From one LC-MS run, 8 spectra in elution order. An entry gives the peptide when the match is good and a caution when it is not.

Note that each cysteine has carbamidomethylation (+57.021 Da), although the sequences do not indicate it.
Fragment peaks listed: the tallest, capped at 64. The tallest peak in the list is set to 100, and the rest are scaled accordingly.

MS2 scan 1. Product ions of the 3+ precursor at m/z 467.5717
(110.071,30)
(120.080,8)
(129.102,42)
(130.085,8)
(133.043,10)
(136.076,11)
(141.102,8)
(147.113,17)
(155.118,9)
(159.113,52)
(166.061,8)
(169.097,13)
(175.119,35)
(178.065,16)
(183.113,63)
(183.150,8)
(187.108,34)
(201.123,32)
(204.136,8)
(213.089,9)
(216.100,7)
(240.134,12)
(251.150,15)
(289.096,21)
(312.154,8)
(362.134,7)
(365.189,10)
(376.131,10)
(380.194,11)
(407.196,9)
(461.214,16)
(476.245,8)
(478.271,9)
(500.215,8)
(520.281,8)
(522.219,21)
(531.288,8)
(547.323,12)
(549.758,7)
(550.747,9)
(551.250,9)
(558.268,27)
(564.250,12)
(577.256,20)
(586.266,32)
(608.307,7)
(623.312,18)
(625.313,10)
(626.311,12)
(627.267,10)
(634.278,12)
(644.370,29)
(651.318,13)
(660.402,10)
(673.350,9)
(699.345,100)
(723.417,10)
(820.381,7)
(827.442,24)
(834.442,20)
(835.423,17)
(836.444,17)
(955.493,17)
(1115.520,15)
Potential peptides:
* VSVCQKPYTYR	high
Explained peaks: 175.119 y(1); 699.345 y(5); 827.442 y(6); 955.493 y(7); 1115.520 y(8); 558.268 y(8)^2+; 651.318 y(10)^2+; 187.108 b(2); 549.758 y(8)-NH3^2+; 169.097 b(2)-H2O; 159.113 a(2); 133.043 Imm-C(cam); 136.076 Imm-Y

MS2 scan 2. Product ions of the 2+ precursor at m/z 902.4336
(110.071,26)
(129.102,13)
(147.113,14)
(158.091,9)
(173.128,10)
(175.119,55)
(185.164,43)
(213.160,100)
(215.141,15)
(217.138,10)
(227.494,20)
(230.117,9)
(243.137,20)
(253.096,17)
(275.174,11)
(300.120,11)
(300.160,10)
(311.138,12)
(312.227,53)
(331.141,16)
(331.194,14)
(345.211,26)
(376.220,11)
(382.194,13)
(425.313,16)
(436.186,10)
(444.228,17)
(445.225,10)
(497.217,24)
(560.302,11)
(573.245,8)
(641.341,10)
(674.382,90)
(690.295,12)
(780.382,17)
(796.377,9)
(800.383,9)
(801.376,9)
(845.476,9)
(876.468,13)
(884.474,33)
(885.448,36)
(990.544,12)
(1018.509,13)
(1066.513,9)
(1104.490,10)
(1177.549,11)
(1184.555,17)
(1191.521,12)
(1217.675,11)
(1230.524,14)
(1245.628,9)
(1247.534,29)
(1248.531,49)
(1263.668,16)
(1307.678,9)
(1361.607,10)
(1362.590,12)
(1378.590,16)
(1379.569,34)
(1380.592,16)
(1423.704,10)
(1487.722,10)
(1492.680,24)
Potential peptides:
* VIVLMGSTSDLN(+0.98)HCEK	medium
* VIVLMGSTSDLNHCEK at M+1	very low
A deamidated peptide is hard to tell from a heavier isotope of the unmodified one.
Explained peaks (first sequence): 147.113 y(1); 436.186 y(3); 573.245 y(4); 1248.531 y(11); 1379.569 y(12); 213.160 b(2); 312.227 b(3); 425.313 b(4); 129.102 y(1)-H2O; 185.164 a(2); 110.071 Imm-H

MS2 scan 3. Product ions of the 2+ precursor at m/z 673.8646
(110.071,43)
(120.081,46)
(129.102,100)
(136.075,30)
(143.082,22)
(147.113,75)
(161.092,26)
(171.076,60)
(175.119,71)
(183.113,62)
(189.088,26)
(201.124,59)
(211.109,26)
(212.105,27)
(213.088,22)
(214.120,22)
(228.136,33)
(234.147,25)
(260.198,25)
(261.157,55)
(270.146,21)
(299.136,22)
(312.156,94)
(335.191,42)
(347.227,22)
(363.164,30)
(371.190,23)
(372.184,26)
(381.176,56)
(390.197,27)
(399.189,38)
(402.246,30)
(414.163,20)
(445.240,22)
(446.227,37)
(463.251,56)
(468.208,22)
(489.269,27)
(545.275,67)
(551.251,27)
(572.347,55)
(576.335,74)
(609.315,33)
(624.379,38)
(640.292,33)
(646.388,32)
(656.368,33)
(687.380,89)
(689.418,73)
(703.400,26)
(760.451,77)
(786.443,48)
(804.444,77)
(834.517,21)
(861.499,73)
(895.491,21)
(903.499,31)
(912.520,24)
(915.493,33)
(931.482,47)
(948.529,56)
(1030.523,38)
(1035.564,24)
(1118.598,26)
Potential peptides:
* EVT(-18.01)SSTALIQTSK	medium
* E(-18.01)VTSSTALIQTSK	very low
The doubt is over which residue is modified.
Explained peaks (first sequence): 147.113 y(1); 234.147 y(2); 335.191 y(3); 463.251 y(4); 576.335 y(5); 689.418 y(6); 760.451 y(7); 861.499 y(8); 948.529 y(9); 1035.564 y(10); 1118.598 y(11); 312.156 b(3); 399.189 b(4); 129.102 y(1)-H2O; 445.240 y(4)-H2O; 446.227 y(4)-NH3; 211.109 b(2)-H2O; 381.176 b(4)-H2O; 468.208 b(5)-H2O; 640.292 b(7)-H2O; 201.124 a(2); 371.190 a(4); 270.146 int. VT(-18.01)S

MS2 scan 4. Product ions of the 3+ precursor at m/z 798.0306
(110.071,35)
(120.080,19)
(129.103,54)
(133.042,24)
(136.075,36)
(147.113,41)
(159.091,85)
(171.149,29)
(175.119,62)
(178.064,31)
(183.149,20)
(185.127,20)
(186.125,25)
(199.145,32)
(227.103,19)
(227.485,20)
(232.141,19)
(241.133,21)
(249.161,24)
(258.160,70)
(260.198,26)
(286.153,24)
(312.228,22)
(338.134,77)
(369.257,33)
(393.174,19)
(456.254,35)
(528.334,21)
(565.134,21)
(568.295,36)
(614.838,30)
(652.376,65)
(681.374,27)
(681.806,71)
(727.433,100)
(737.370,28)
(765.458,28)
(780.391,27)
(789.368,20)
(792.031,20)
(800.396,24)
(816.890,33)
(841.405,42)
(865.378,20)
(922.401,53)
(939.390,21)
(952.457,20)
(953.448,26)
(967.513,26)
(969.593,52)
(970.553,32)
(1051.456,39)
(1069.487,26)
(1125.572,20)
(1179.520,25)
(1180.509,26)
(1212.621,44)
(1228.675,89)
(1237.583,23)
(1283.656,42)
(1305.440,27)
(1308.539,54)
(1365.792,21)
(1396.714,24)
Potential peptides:
* QPEMCLCCEDVGGKPELQLK at M+1	low
* Q(+0.98)PEMCLCCEDVGGKPELQLK	very low
A deamidated peptide is hard to tell from a heavier isotope of the unmodified one.
Explained peaks (first sequence): 147.113 y(1); 260.198 y(2); 727.433 y(6); 816.890 y(14)^2+; 953.448 y(16)^2+; 129.103 y(1)-H2O; 338.134 b(3)-NH3; 1305.440 b(10)-H2O; 792.031 parent-NH3^3+; 133.042 Imm-C(cam)

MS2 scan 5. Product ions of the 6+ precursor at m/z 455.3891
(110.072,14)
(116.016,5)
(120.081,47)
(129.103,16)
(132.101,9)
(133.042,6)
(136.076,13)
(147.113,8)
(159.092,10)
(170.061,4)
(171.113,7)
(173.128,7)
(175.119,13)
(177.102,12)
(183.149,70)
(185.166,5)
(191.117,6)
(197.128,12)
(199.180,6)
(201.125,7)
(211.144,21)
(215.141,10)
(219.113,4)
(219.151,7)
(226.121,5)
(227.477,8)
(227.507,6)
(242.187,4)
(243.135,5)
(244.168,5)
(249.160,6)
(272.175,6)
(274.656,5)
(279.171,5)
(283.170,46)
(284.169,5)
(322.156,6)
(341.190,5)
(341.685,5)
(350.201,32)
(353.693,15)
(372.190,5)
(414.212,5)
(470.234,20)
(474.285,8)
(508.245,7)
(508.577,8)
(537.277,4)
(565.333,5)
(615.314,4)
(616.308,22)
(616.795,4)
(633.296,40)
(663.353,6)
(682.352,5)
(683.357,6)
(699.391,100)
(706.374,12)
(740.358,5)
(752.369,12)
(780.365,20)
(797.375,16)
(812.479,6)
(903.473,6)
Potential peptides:
* ELFALKPMNCPGHCLMFDHRPR at M+1	low
Explained peaks: 175.119 y(1); 272.175 y(2); 565.333 y(4); 283.170 y(4)^2+; 414.212 y(6)^2+; 508.245 y(12)^3+; 243.135 b(2); 274.656 y(4)-NH3^2+; 372.190 b(3)-H2O; 215.141 a(2); 110.072 Imm-H; 120.081 Imm-F; 133.042 Imm-C(cam); 508.577 y(12)^3+ 13C

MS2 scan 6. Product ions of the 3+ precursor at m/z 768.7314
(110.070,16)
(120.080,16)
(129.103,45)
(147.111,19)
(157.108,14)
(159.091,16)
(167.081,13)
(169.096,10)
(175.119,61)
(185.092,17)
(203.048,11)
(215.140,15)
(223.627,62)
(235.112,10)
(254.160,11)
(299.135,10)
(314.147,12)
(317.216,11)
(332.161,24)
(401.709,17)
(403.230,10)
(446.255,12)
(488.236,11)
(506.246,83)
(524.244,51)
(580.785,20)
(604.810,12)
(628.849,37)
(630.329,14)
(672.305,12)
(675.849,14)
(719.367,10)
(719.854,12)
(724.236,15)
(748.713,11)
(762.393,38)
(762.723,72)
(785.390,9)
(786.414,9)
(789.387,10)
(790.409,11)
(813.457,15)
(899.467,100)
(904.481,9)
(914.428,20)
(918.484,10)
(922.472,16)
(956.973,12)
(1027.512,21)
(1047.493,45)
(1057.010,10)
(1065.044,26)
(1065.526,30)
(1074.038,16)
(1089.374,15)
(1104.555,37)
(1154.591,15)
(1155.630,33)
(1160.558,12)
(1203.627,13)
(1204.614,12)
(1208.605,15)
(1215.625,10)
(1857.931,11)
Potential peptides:
* RPHDPETVDLVLELQDRDR at M+1	high
Explained peaks: 175.119 y(1); 446.255 y(3); 223.627 y(3)^2+; 401.709 y(6)^2+; 628.849 y(10)^2+; 786.414 y(13)^2+; 899.467 y(15)^2+; 956.973 y(16)^2+; 1074.038 y(18)^2+; 254.160 b(2); 506.246 b(4); 1047.493 b(9); 524.244 b(9)^2+; 1160.558 b(10); 580.785 b(10)^2+; 630.329 b(11)^2+; 1857.931 b(16); 1065.044 b(18)^2+; 157.108 y(1)-H2O; 672.305 y(5)-NH3; 785.390 y(6)-NH3; 914.428 y(7)-NH3; 1027.512 y(8)-NH3; 1065.526 y(18)-NH3^2+; 488.236 b(4)-H2O; 762.393 parent-H2O^3+; 762.723 parent-NH3^3+; 110.070 Imm-H

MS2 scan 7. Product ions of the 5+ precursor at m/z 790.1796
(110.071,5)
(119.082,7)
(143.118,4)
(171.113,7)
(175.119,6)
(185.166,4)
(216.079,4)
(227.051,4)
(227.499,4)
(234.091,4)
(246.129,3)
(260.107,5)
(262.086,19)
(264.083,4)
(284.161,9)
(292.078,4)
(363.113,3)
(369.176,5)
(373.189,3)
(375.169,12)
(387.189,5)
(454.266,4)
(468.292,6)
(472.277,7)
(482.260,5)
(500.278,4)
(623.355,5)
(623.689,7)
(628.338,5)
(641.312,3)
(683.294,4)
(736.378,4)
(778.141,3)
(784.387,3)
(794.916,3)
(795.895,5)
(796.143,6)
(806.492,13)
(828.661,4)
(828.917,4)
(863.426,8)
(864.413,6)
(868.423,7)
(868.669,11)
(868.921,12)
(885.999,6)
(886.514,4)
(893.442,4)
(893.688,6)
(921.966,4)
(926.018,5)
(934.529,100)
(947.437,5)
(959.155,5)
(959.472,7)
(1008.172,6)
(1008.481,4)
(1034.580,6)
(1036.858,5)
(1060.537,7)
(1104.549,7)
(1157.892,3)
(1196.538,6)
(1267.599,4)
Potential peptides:
* TCLVCMASFCQEHLRPHLDSPAFQDHPLQPPVR at M+3	fairly high
Explained peaks: 175.119 y(1); 468.292 y(4); 806.492 y(7); 472.277 y(8)^2+; 794.916 y(14)^2+; 736.378 y(19)^3+; 1036.858 y(26)^3+; 1060.537 y(27)^3+; 262.086 b(2); 375.169 b(3); 234.091 a(2); 110.071 Imm-H

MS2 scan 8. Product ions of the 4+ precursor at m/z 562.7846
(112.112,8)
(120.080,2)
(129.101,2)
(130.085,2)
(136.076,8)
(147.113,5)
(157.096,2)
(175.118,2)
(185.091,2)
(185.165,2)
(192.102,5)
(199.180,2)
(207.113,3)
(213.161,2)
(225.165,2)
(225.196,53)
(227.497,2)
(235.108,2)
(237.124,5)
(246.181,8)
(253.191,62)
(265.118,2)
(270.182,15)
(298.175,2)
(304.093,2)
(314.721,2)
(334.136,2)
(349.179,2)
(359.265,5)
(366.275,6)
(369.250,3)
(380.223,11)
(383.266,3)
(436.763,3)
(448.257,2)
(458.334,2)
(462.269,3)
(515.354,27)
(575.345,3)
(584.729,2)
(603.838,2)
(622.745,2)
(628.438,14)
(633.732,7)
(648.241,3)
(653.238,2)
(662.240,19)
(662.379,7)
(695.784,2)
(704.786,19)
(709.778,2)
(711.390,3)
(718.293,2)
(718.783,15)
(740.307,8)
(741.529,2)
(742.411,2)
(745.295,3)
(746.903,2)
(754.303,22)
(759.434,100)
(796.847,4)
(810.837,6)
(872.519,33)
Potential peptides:
* YTSFADAASQADGLALIGVLVK plus a calcium ion in place of two protons (+37.947 Da), site not determined	fairly high
Explained peaks: 147.113 y(1); 246.181 y(2); 359.265 y(3); 458.334 y(4); 515.354 y(5); 628.438 y(6); 314.721 y(6)^2+; 741.529 y(7); 603.838 y(12)^2+; 711.390 y(14)^2+; 746.903 y(15)^2+; 265.118 b(2); 129.101 y(1)-H2O; 130.085 y(1)-NH3; 334.136 b(3)-H2O; 237.124 a(2); 120.080 Imm-F; 136.076 Imm-Y

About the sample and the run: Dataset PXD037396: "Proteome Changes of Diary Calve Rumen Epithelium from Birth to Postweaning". This sample is of Bos taurus origin. Conditions of this sample: strain: Holstein; material: rumen epithelium. Enzymatic digestion was performed using trypsin. Mass spectrometer Q Exactive HF, fragmentation HCD.